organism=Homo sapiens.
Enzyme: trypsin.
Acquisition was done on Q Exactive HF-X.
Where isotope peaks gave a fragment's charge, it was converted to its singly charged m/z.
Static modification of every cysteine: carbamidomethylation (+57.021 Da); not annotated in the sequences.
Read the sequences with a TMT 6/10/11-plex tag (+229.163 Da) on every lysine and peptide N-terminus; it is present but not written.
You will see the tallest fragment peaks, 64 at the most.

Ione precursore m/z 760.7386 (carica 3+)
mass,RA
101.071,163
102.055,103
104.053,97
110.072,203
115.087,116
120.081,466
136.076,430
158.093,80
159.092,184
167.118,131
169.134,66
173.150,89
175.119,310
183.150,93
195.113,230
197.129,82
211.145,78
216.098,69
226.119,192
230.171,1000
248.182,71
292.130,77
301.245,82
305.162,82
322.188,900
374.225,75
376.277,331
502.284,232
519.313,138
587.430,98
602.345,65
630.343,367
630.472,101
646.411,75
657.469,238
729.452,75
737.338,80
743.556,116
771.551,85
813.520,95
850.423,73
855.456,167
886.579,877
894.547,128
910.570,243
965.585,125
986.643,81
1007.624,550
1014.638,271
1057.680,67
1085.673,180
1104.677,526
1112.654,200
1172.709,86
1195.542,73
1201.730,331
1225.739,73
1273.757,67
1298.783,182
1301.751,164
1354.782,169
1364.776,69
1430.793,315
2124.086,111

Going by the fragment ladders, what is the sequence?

Precursor m/z = 760.7386, charge = 3+, neutral mass = 2279.194 Da.

Start at 19.018 (water plus a proton) and follow the y series from the C-terminus:
y1 175.119: +156.101 = R
y2 322.188: +147.069 = F
y ion 737.338: +415.150 = a stretch that the mass alone does not identify
y ion 850.423: +113.085 = L/I
y ion 1195.542: +345.119 = a stretch that the mass alone does not identify
From the last y ion to the intact peptide (MH+): 1084.66 = a stretch that the mass alone does not identify

For the b series, read from the N-terminus and start from a proton (1.007):
b1 587.430: +586.423 = K(+229.16) with the terminal +229.16
b3 771.551: +184.121 = a mass that would fit A + L/I
b4 886.579: +115.028 = D
b5 1014.638: +128.059 = Q
b6 1085.673: +71.035 = A
b7 1172.709: +87.036 = S
b8 1301.751: +129.042 = E
b9 1430.793: +129.042 = E

Result: K[gap 184.121]DQASEEL[gap 415.150]FR, incomplete where a mass is shown. Read L as L or I.

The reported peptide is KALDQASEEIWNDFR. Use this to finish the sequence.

184.121 Da is AL, whose residues add up to 184.121.
415.150 Da is WND, whose residues add up to 415.149.
Whole peptide: calculated 2279.195 Da, measured 2279.194.

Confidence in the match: confident
Interpreted peaks:
- 101.071: imm(Q)
- 102.055: imm(E)
- 120.081: imm(F)
- 158.093: y1-NH3
- 159.092: imm(W)
- 175.119: y1
- 230.171: tag ion
- 305.162: y2-NH3
- 322.188: y2
- 587.430: b1
- 630.472: a2
- 737.338: y5
- 743.556: a3
- 771.551: b3
- 850.423: y6
- 886.579: b4
- 986.643: a5
- 1014.638: b5
- 1057.680: a6
- 1085.673: b6
- 1172.709: b7
- 1195.542: y9
- 1273.757: a8
- 1301.751: b8
- 1430.793: b9